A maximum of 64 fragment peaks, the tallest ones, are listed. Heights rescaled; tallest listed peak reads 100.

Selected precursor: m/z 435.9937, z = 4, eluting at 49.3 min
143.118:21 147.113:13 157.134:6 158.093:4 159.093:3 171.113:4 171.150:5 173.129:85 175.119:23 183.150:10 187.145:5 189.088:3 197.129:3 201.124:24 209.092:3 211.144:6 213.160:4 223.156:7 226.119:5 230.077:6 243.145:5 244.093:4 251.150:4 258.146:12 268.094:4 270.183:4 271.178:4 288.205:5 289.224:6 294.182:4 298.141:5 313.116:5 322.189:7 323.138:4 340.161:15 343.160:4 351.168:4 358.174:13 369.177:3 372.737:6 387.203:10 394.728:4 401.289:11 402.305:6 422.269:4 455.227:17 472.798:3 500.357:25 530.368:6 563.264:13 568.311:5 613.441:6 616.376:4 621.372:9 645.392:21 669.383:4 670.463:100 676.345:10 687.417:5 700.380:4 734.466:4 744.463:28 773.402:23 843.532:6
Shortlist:
1) NKDPLNDTVVDQLK[Methyl]K (prob. 80%)
2) NKDPLNDTVVDQLKK[Methyl] (prob. 5%)
The fragments leave the site open.
Neutral mass: 1739.946 Da
Peaks accounted for (first sequence): y1 (147.113) | y2 (289.224) | y3 (402.305) | y4 (530.368) | y5 (645.392) | y6 (744.463) | y6++ (372.737) | y7 (843.532) | y7++ (422.269) | y8++ (472.798) | b2 (243.145) | b3 (358.174) | b4 (455.227) | b5 (568.311) | b2-NH3 (226.119) | b3-H2O (340.161) | internal LND (343.160)

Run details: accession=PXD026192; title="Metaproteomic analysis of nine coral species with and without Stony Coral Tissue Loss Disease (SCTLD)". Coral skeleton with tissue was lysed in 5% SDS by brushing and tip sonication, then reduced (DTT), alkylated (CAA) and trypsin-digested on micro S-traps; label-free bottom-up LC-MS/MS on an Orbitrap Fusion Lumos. The digesting enzyme was trypsin. Recorded on Orbitrap Fusion Lumos.